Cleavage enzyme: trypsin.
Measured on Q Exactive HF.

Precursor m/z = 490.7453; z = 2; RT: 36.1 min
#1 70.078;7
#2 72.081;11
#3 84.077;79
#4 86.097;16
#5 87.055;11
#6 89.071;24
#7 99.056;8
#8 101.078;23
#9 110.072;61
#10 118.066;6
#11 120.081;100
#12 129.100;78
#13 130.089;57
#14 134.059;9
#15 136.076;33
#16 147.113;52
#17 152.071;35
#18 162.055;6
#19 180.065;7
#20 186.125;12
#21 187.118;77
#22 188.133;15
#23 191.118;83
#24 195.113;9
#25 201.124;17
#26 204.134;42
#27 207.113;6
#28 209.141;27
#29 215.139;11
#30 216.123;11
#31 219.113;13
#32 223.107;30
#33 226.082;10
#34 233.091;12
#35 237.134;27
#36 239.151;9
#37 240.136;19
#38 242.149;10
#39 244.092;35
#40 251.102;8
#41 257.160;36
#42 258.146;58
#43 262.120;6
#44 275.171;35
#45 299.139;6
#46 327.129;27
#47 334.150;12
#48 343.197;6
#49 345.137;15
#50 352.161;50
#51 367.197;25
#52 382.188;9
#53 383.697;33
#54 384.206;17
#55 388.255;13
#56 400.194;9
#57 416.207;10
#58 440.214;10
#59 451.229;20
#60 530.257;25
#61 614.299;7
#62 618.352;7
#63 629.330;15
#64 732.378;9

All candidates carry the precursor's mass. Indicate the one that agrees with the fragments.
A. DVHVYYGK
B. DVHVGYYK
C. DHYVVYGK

Option A: DVHVYYGK. Count the b and y ions that match: 9 for A, 6 for B and 4 for C.

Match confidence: 99%
Assigned peaks: 110.072 -> immonium H; 147.113 -> y1; 352.161 -> b3; 204.134 -> y2; 383.697 -> y6++; 136.076 -> immonium Y; 367.197 -> y3; 530.257 -> y4; 451.229 -> b4; 629.330 -> y5; 334.150 -> b3-H2O; 186.125 -> y2-H2O; 72.081 -> immonium V; 614.299 -> b5